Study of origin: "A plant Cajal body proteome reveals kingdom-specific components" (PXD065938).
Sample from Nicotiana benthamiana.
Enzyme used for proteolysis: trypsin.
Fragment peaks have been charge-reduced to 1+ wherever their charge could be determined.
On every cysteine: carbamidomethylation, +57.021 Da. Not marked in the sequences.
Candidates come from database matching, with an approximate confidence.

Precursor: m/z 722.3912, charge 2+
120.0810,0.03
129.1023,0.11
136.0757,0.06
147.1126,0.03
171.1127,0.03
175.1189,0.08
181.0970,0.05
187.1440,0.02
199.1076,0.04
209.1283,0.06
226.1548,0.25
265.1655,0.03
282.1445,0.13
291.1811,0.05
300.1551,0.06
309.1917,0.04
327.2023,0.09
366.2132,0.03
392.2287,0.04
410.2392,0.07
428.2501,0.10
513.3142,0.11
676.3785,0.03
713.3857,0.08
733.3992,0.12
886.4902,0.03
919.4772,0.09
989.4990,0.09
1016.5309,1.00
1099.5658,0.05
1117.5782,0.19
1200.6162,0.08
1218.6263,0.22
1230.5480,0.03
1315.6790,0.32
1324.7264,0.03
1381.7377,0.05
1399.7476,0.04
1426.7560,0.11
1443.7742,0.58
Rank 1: KPTTPWGYPALGR
Match confidence: 0.99
Modified residues: none
Precursor error: +0.6 ppm
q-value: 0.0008
Order taken from the database: P9-A10, L11-G12
Labelled peaks: 175.12 = y1, 513.31 = y5, 676.38 = y6, 733.40 = y7, 919.48 = y8, 1016.53 = y9, 1117.58 = y10, 1218.63 = y11, 1315.68 = y12, 226.15 = b2, 327.20 = b3, 428.25 = b4, 1099.57 = b10, 1200.62 = y11-H2O, 209.13 = b2-NH3, 309.19 = b3-H2O, 410.24 = b4-H2O, 713.39 = p-H2O²⁺, 1443.77 = p, 171.11 = int. LG, 181.10 = int. PT-H2O, 199.11 = int. PT, 282.14 = int. PTT-H2O, 300.16 = int. PTT, 136.08 = imm Y